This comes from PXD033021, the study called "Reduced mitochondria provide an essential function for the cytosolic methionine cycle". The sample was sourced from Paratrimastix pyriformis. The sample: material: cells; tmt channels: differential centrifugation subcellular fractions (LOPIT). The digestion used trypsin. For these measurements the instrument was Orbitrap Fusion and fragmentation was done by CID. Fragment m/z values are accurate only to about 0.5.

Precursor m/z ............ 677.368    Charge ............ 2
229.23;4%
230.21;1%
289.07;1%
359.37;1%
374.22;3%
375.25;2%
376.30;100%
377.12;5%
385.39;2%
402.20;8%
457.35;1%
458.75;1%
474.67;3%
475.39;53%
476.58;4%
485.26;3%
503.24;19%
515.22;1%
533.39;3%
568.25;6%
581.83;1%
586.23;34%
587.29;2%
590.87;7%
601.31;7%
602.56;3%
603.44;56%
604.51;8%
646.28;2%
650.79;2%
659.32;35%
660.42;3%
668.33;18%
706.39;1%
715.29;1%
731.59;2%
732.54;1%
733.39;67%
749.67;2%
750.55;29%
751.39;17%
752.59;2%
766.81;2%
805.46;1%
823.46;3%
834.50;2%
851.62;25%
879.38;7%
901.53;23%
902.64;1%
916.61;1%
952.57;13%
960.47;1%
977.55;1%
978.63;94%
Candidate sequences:
  [Acetyl]-MDLTTFQVK[TMT6plex] 0.99
Theoretical neutral mass: 1352.7213 Da; Protein match: Ubiquitin-activating enzyme E1 1 (PAPYR_214, A0ABQ8UWM5); Position in protein: 1-9; Measured neutral mass: 1352.721 Da
Explained peaks: 374.22 is a3, 376.30 is y1, 377.12 is y1 M+1, 402.20 is b3, 475.39 is y2, 476.58 is y2 M+1, 485.26 is b4-H2O, 503.24 is b4, 533.39 is y7++, 586.23 is b5-H2O, 590.87 is y8++, 603.44 is y3, 604.51 is y3 M+1, 668.33 is precursor-H2O++, 733.39 is b6-H2O, 750.55 is y4, 751.39 is b6, 851.62 is y5, 879.38 is b7, 952.57 is y6, 978.63 is b8